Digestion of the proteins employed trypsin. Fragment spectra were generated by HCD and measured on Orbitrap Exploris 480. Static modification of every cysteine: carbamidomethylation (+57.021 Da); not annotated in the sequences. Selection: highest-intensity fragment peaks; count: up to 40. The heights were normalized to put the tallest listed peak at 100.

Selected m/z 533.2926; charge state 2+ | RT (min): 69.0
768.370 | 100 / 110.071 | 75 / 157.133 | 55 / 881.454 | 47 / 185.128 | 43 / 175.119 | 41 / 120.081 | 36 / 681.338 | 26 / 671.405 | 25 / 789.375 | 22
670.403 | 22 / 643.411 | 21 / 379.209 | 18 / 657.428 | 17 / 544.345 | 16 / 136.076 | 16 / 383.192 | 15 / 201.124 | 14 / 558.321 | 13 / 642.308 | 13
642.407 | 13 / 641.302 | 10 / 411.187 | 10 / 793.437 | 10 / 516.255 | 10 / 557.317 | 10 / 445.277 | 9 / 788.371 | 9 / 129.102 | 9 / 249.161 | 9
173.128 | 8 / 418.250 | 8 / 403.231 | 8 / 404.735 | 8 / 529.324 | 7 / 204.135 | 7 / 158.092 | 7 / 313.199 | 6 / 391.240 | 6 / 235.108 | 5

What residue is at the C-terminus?
R (arginine).

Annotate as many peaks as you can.
175.119 (y1), 403.231 (y3), 681.338 (y5), 768.370 (y6), 881.454 (y7), 185.128 (b2), 158.092 (y1-NH3), 516.255 (y4-H2O), 157.133 (a2), 173.128 (internal IS-CO), 201.124 (internal IS), 235.108 (internal SF), 120.081 (imm(F))

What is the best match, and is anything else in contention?
ALISFMLDR, 0.99

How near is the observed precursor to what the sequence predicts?
The calculated m/z equals 533.2917; accordingly, the error equals +1.7 ppm.

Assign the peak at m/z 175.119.
m/z 175.119 is assigned as y1, that is, the last residue (R), charge 1+.

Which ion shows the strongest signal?
m/z 768.370: y6, the last 6 residues (SFMLDR), charge 1+.

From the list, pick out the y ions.
y1, y3, y5, y6 and y7.